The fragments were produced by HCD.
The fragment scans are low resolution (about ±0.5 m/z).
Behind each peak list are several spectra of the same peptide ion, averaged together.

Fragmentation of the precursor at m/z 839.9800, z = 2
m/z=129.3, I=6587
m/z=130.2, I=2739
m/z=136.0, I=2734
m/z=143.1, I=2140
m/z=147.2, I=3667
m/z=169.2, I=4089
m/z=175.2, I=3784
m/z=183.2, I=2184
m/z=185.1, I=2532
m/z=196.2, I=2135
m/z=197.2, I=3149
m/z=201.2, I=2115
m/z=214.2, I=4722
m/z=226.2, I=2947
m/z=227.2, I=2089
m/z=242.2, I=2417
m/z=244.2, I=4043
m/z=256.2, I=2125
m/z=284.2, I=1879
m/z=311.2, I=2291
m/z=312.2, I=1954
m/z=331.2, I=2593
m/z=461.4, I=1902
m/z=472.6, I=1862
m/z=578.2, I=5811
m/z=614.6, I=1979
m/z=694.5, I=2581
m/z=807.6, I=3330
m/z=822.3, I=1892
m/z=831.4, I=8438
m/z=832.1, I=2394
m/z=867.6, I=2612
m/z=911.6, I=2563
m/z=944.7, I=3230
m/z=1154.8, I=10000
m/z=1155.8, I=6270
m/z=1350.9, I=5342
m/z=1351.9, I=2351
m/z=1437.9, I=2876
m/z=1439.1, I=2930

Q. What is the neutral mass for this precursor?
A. First m/z − 1.00728, then × 2: 1677.945 Da.

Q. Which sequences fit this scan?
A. QISPVPIHLSIYSPK [firm, 99%]

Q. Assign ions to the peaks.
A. y1 +K 147.2 | y2 +P 244.2 | y3 +S 331.2 | y6 +SIY 694.5 | y7 +L 807.6 | y8 +H 944.7 | y10 +PI 1154.8 | y10^2 578.2 | y12 +PV 1350.9 | y13 +S 1437.9 | b2 +QI 242.2 | y1-H2O 129.3 | y2-H2O 226.2 | b3-H2O 311.2 | a2 214.2 | prec-H2O^2 831.4 | y10 iso1 1155.8 | y12 iso1 1351.9 | y13 iso1 1439.1

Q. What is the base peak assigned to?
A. It is y10 at m/z 1154.8: the last 10 residues (PIHLSIYSPK), charge 1+.

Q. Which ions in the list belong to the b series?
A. b2.